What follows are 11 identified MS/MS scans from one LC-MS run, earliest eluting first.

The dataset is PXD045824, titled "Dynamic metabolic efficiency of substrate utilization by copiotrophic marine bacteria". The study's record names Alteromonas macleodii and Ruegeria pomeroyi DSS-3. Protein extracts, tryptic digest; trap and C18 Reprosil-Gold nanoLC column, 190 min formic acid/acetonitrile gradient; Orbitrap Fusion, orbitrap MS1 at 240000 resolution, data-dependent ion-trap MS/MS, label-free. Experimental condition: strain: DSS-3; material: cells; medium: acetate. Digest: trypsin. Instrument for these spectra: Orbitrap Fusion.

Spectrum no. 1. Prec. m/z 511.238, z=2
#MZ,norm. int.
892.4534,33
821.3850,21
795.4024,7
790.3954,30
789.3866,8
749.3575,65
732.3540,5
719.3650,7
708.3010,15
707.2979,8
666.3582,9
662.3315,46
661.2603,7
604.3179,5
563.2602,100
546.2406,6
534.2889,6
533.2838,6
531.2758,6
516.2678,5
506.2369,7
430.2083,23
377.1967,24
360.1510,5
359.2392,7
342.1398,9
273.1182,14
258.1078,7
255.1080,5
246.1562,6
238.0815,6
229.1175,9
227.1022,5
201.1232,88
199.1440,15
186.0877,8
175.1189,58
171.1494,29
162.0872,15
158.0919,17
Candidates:
  SGQSVGEAMR (prob. 0.99)
Matched intensity: 53%
Bond coverage: 6 of 9
Protein: Peptidyl-tRNA hydrolase (pth, Q5LV91)
Residues: 68-77
Assigned peaks: y1-17 (158.0919); y1 (175.1189); GQ internal (186.0877); b3-18 (255.1080); GEA internal (258.1078); b3 (273.1182); b4-18 (342.1398); b4 (360.1510); y3 (377.1967); y8-18^2 (430.2083); y4 (506.2369); y5-17 (546.2406); y5 (563.2602); y6 (662.3315); y7 (749.3575)

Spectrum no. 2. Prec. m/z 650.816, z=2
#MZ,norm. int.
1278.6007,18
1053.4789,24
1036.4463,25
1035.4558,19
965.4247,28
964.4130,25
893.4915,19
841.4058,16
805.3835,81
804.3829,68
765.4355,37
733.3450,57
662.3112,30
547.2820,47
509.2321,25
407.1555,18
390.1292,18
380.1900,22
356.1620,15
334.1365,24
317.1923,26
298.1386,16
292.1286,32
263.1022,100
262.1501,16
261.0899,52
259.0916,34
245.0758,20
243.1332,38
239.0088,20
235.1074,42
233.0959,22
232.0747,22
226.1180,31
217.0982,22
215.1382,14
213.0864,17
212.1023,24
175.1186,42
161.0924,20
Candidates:
  EDYQLPAHTAR (prob. 0.90)
Matched intensity: 11%
Bond coverage: 4 of 10
Protein: Methyltransferase domain-containing protein (SPO3754, Q5LM09)
Residues: 65-75
Assigned peaks: y1 (175.1186); b2 (245.0758); b3-18 (390.1292); y7 (765.4355); y8 (893.4915)
Likely interfering peptide: FDAC[+57.0215]AADTEAAR (2+, m/z 649.28): b2 (263.1022); y3 (317.1923); y5 (547.2820); y6 (662.3112); y7 (733.3450); y8 (804.3829); y9 (964.4130); y10 (1035.4558)

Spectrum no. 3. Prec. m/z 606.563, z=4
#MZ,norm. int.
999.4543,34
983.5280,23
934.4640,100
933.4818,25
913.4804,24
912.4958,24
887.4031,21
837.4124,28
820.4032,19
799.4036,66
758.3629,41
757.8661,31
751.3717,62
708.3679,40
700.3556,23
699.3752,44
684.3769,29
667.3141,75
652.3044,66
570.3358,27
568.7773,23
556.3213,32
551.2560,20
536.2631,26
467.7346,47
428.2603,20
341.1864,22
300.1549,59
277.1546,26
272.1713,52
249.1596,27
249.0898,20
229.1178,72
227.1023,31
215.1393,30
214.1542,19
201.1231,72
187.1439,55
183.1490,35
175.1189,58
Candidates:
  IRDGKEPLDASAVHPEAYEVAR (prob. 0.90)
Matched intensity: 35%
Bond coverage: 9 of 21
Protein: Small ribosomal subunit protein bS1 (SPOA0306, Q5LKS3)
Residues: 550-571
Assigned peaks: y1 (175.1189); LDA internal (300.1549); b6-18^2 (341.1864); y8^2 (467.7346); y9^2 (536.2631); b5 (570.3358); b6 (699.3752); y13^2 (700.3556); y6 (708.3679); y14^2 (757.8661); y14^2 iso1 (758.3629); y7 (837.4124); y8 (934.4640)

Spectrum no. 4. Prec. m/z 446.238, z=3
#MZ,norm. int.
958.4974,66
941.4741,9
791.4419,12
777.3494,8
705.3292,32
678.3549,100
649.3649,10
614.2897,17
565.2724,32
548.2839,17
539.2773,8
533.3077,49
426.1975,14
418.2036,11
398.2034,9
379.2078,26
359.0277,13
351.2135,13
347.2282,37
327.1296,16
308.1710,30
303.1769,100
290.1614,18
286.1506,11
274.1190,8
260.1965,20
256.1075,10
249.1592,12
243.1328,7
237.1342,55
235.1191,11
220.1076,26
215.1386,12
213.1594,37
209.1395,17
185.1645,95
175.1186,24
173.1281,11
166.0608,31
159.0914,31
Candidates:
  AAVHPDNVWSLK (prob. 0.99)
Matched intensity: 35%
Bond coverage: 6 of 11
Protein: TPR domain protein (SPO2072, Q5LRQ3)
Residues: 498-509
Assigned peaks: Imm-W (159.0914); y2 (260.1965); AVH internal (308.1710); PDN internal (327.1296); y3 (347.2282); a4 (351.2135); b4 (379.2078); PDNV internal (426.1975); y4 (533.3077); y9-18^2 (539.2773); y9^2 (548.2839); b7 (705.3292); y8-17 (941.4741); y8 (958.4974)
Likely interfering peptide: VILFDQR (2+, m/z 445.76): y1 (175.1186); b2 (213.1594); y2 (303.1769); y3 (418.2036); y4 (565.2724); y5 (678.3549); y6 (791.4419)

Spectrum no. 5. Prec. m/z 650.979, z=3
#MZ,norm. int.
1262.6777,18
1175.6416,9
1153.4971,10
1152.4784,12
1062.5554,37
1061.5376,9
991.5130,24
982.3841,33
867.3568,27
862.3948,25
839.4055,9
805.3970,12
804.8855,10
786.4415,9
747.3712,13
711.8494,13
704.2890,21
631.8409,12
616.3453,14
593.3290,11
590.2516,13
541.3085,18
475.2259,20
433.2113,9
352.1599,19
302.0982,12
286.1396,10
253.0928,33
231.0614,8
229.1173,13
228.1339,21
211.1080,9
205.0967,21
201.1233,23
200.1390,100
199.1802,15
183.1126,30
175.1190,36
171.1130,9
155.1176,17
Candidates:
  NLDDAC[+57.0215]SIAGERPEYIK (prob. 0.99)
Matched intensity: 39%
Bond coverage: 8 of 16
Protein: Lipoprotein, putative (SPO3414, Q5LMZ8)
Residues: 27-43
Assigned peaks: a2 (200.1390); b2-17 (211.1080); b2 (228.1339); DDA internal (302.0982); y11^2 (631.8409); y12^2 (711.8494); y13^2 (747.3712); y14^2 (804.8855); y15^2 (862.3948); y8 (991.5130); y9 (1062.5554); y10 (1175.6416); y11 (1262.6777)

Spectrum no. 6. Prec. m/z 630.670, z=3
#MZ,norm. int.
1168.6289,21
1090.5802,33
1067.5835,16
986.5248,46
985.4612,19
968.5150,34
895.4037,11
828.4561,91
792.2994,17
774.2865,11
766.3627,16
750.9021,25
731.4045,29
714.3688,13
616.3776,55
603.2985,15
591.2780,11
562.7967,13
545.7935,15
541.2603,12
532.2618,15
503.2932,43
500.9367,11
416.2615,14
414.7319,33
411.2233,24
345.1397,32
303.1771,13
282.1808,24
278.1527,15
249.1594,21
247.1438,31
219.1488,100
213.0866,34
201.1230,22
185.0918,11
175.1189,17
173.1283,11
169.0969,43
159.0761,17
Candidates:
  FVSAADITVGTPDISLAGR (prob. 0.99)
Matched intensity: 66%
Bond coverage: 10 of 18
Protein: Isocitrate dehydrogenase [NADP] (icd, Q5LKR6)
Residues: 32-50
Assigned peaks: SA internal (159.0761); TV-28 internal (173.1283); y1 (175.1189); PD-28 internal (185.0918); TV internal (201.1230); PD internal (213.0866); a2 (219.1488); b2 (247.1438); y3 (303.1771); SAAD internal (345.1397); y8^2 (414.7319); y4 (416.2615); y5 (503.2932); b6 (591.2780); y6 (616.3776); y7 (731.4045); y8 (828.4561); y10-18 (968.5150); y10 (986.5248); y11-18 (1067.5835); y12-18 (1168.6289)

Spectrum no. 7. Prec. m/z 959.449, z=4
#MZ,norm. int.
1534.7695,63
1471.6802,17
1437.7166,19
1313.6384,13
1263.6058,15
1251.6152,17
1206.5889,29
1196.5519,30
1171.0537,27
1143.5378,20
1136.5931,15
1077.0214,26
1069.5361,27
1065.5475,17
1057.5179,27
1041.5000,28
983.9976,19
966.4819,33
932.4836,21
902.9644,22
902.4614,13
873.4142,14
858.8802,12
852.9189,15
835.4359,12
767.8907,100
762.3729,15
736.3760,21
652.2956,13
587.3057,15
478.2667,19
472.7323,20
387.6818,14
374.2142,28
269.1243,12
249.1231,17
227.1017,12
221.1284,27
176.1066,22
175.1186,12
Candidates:
  FTPAGPDHAQVAAC[+57.0215]AGMADYVDQLAAHHGITATDAAGR (prob. 0.90)
Matched intensity: 38%
Bond coverage: 14 of 37
Protein: Aminotransferase, class V (SPO1916, Q5LS54)
Residues: 257-294
Assigned peaks: y1 (175.1186); a2 (221.1284); b2 (249.1231); y4 (374.2142); y8 (762.3729); y17^2 (852.9189); y18^2 (902.4614); y18^2 iso1 (902.9644); y10 (932.4836); y19^2 (983.9976); y20^2 (1041.5000); y11 (1069.5361); y21^2 (1077.0214); y23^2 (1171.0537); y12 (1206.5889); b13 (1263.6058)
Likely interfering peptide: GNFEGYDAVMVTQNFAR (2+, m/z 959.94): y6 (736.3760); y7 (835.4359); y8 (966.4819); y9 (1065.5475); y10 (1136.5931); y11 (1251.6152)

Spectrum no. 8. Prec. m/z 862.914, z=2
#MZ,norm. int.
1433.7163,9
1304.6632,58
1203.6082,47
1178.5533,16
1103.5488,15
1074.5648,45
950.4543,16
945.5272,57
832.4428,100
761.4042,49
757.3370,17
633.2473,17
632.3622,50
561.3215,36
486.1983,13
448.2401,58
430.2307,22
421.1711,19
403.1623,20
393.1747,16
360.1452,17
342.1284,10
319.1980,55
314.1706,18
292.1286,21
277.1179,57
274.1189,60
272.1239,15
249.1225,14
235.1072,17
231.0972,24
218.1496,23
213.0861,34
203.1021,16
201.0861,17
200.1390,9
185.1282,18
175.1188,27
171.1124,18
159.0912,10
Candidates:
  GSFETEELAEAIETAK (prob. 0.99)
Matched intensity: 86%
Bond coverage: 12 of 15
Protein: DUF3775 domain-containing protein (SPO3310, Q5LNA2)
Residues: 50-65
Assigned peaks: LA internal (185.1282); y2-18 (200.1390); AE internal (201.0861); ET-28 internal (203.1021); ET-18 internal (213.0861); y2 (218.1496); ET internal (231.0972); SF internal (235.1072); FE-28 internal (249.1225); AEA internal (272.1239); b3-18 (274.1189); FE internal (277.1179); b3 (292.1286); ELA internal (314.1706); y3 (319.1980); a4 (393.1747); b4-18 (403.1623); b4 (421.1711); y4-18 (430.2307); y4 (448.2401); y5 (561.3215); y6 (632.3622); b6-18 (633.2473); y7 (761.4042); y8 (832.4428); y9 (945.5272); y10 (1074.5648); y11 (1203.6082); y12 (1304.6632); y13 (1433.7163)

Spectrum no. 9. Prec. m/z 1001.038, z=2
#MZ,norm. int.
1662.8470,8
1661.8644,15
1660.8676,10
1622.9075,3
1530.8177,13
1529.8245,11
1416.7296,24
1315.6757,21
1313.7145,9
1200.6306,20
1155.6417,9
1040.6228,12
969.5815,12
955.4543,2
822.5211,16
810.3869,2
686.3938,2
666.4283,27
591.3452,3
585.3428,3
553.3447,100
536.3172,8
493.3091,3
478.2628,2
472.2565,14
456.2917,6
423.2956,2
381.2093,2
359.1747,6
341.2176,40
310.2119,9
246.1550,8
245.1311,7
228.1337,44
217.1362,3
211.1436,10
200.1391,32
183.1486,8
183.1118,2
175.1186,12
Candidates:
  NIIMLTC[+57.0215]DAFGVLPPIAR (prob. 0.99)
Matched intensity: 88%
Bond coverage: 14 of 17
Protein: Phosphoenolpyruvate carboxykinase (ATP) (pckA, Q5LVJ2)
Residues: 346-363
Assigned peaks: y1 (175.1186); LP-28 internal (183.1486); a2 (200.1391); LP internal (211.1436); IM-28 internal (217.1362); b2 (228.1337); IM internal (245.1311); y2 (246.1550); VLP internal (310.2119); b3 (341.2176); y4 (456.2917); b4 (472.2565); y5-17 (536.3172); y5 (553.3447); b5 (585.3428); y6 (666.4283); b6 (686.3938); y8 (822.5211); y9 (969.5815); y10 (1040.6228); y11 (1155.6417); y12 (1315.6757); y13 (1416.7296); y14 (1529.8245); y14 iso1 (1530.8177); y15 (1660.8676); y15 iso1 (1661.8644)

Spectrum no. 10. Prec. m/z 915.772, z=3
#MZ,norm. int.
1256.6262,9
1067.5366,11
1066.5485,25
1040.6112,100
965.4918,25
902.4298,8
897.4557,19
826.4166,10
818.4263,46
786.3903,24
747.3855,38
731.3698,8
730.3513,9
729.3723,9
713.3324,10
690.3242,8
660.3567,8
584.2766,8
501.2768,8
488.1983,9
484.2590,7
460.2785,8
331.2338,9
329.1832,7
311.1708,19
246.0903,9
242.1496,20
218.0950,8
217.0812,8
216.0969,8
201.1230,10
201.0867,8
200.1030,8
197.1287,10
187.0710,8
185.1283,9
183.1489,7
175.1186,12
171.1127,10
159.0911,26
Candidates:
  QSISQWLALSGYDTETFASAEEALK (prob. 0.90)
Matched intensity: 53%
Bond coverage: 10 of 24
Protein: C4-dicarboxylate transport transcriptional regulatory protein DctD (dctD-1, Q5LS76)
Residues: 18-42
Assigned peaks: Imm-W (159.0911); LA internal (185.1283); AE internal (201.0867); SI internal (201.1230); b2 (216.0969); DT internal (217.0812); b3-18 (311.1708); b3 (329.1832); y3 (331.2338); y4 (460.2785); y6 (660.3567); b6-17 (713.3324); y7-18 (729.3723); b6 (730.3513); y7 (747.3855); y8 (818.4263); b7-17 (826.4166); b8-17 (897.4557); y9 (965.4918); y10 (1066.5485); y23-18^2 (1256.6262)

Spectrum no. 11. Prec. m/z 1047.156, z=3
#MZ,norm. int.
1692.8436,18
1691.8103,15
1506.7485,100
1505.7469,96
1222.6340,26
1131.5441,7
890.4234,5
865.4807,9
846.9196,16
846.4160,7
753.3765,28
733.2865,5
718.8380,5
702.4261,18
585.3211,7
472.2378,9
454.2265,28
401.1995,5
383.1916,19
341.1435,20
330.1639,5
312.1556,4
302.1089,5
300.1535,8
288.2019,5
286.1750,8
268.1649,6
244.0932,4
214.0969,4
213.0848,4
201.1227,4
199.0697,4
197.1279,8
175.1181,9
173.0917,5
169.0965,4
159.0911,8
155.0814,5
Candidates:
  ADLTALMTDSQDWWPADYGHYGPLFIR (prob. 0.90)
Matched intensity: 80%
Bond coverage: 11 of 26
Protein: Catalase-peroxidase (katG, Q5LLG6)
Residues: 69-95
Assigned peaks: GP internal (155.0814); Imm-W (159.0911); PA internal (169.0965); TA internal (173.0917); y1 (175.1181); QD internal (244.0932); GPL internal (268.1649); LTA internal (286.1750); y2 (288.2019); b3 (300.1535); DLT-18 internal (312.1556); DLT internal (330.1639); b4-18 (383.1916); b4 (401.1995); b5-18 (454.2265); b5 (472.2378); b6 (585.3211); y6 (702.4261); y13^2 (753.3765); y14^2 (846.4160); y7 (865.4807); y10 (1222.6340); y13 (1505.7469); y13 iso1 (1506.7485); y14 (1691.8103)